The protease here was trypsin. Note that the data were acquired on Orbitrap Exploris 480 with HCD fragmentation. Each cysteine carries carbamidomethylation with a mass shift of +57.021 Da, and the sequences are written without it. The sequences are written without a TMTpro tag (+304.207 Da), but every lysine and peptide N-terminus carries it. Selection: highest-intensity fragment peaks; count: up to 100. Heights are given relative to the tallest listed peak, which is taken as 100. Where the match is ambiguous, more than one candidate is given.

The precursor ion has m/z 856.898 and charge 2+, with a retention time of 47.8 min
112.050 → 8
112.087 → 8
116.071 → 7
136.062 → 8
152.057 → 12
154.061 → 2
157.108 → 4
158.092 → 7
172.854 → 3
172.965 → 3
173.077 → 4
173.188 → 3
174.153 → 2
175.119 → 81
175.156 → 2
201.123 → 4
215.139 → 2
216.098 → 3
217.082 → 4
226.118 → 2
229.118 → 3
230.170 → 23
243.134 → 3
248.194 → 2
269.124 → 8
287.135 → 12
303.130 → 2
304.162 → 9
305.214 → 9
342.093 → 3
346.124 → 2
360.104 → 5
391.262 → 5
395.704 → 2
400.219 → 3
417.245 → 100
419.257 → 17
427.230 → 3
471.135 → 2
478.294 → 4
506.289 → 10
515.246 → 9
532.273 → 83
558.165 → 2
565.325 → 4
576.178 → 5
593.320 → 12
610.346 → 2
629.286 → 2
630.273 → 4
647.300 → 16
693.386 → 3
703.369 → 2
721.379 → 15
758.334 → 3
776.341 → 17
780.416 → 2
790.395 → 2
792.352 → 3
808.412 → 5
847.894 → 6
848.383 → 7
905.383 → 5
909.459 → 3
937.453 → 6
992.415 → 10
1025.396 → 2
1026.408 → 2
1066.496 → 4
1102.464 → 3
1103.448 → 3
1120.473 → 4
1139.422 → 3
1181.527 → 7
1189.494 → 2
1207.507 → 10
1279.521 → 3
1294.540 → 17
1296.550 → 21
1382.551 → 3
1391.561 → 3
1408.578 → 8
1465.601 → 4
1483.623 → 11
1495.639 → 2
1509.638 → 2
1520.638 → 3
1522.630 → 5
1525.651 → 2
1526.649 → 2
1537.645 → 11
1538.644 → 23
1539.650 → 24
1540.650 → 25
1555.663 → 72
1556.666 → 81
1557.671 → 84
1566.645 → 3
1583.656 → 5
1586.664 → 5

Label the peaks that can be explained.
112.087: immonium R-NH3 | 157.108: y1-H2O | 158.092: y1-NH3 | 175.119: y1 | 201.123: int DI-CO | 215.139: int IE-CO | 216.098: int SQ | 217.082: int SE | 229.118: int DI | 243.134: int IE | 287.135: y2-NH3 | 303.130: int SSQ | 304.162: y2 | 305.214: intact tag | 342.093: int EDD-H2O | 346.124: int SEE | 360.104: int EDD | 391.262: a1 | 400.219: y3-NH3 | 417.245: y3 | 419.257: b1 | 478.294: a2 | 506.289: b2 | 515.246: y4-NH3 | 532.273: y4 | 565.325: a3 | 593.320: b3 | 629.286: y5-H2O | 630.273: y5-NH3 | 647.300: y5 | 693.386: a4 | 703.369: b4-H2O | 721.379: b4 | 758.334: y6-H2O | 776.341: y6 | 780.416: a5 | 790.395: b5-H2O | 808.412: b5 | 847.894: parent-H2O^2+ | 848.383: parent-NH3^2+ | 905.383: y7 | 909.459: a6 | 937.453: b6 | 992.415: y8 | 1066.496: b7 | 1102.464: y9-H2O | 1103.448: y9-NH3 | 1120.473: y9 | 1181.527: b8 | 1189.494: y10-H2O | 1207.507: y10 | 1279.521: b9-NH3 | 1294.540: y11 | 1296.550: b9

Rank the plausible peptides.
NSSQSEEDDIER (0.99)

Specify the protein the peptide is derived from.
BCL2/adenovirus E1B 19 kDa protein-interacting protein 3 (BNIP3, Q12983), residues 91 to 102.